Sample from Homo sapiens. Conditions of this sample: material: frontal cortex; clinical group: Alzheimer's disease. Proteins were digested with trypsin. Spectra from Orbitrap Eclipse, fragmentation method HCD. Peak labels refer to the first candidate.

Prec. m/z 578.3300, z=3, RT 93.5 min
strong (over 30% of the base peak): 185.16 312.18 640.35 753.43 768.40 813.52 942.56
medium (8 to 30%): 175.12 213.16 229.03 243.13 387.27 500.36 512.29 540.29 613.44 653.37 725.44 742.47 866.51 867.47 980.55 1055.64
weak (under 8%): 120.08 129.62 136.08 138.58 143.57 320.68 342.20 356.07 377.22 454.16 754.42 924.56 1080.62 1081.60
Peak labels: y1+ = 175.12; y2+ = 312.18; b6++ = 320.68; b7++ = 377.22; b5+ = 512.29; y4+ = 540.29; b6+ = 640.35; y5+ = 653.37; a7+ = 725.44; b7+ = 753.43; y6+ = 768.40; b8+ = 866.51; y7+ = 867.47; y8+ = 980.55; b10+ = 1080.62
Peptide matches:
#1 RQGGIQLLVDLLDHR (0.99)
Modified residues: none | Calculated mass: 1731.9744 Da | Matched intensity: 38% | Source protein: Catenin delta-2 (CTNND2, Q9UQB3) | Location: 590-604 | Species: Homo sapiens | Observed mass: 1731.968 Da | Order not fixed by the main ion series: R1-I5, L12-D13
Likely interfering peptide: VLEAELLVLR, charge 2, m/z 577.86; its peaks: b2+ = 213.16; b3+ = 342.20; y3+ = 387.27; y4+ = 500.36; y5+ = 613.44; y6+ = 742.47; y7+ = 813.52; y8+ = 942.56; y9+ = 1055.64